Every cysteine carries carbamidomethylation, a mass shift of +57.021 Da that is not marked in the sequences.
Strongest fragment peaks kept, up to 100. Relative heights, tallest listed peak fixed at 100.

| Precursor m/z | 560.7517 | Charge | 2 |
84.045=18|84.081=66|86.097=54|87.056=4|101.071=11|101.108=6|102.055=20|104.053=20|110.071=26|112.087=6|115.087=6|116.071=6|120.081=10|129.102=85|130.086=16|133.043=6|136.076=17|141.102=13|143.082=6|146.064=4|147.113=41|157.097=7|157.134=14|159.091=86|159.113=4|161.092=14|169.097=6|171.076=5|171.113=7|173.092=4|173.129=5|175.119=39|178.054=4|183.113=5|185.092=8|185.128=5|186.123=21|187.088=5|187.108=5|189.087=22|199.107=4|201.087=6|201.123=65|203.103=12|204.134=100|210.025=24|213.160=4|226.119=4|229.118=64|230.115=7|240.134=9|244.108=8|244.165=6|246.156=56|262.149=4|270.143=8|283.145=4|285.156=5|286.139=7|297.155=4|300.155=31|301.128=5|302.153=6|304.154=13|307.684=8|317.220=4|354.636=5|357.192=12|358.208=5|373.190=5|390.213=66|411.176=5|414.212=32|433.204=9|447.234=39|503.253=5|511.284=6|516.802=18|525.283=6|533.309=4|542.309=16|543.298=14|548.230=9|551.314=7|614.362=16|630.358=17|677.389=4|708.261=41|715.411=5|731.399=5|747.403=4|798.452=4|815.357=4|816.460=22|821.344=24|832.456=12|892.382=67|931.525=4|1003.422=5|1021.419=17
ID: VEALCDEER [0.99]
Share of listed intensity explained: 29%
From protein: Splicing factor, suppressor of white-apricot homolog (Sfswap, Q3USH5)
Location: 106-114
Organism: Mus musculus
Labelled peaks: 892.38 (y7); 201.12 (a2); 229.12 (b2); 86.10 (imm(L/I)); 708.26 (y5); 175.12 (y1); 300.16 (b3); 821.34 (y6); 102.06 (imm(E)); 84.05 (imm(E-18)); 1021.42 (y8); 433.20 (y3); 548.23 (y4); 133.04 (imm(C(cam))); 112.09 (imm(R-17)); 354.64 (y5^2); 1003.42 (y8-18); 411.18 (y6^2)

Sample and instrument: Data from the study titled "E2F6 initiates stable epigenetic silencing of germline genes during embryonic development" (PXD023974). Sampled organism(s): Mus musculus. The sample: strain: E14TG2a embryonic stem cells; material: nuclear extract; genotype: control (no tagged E2F6); treatment: anti-HA immunoprecipitation. Instrument used: Q Exactive Plus.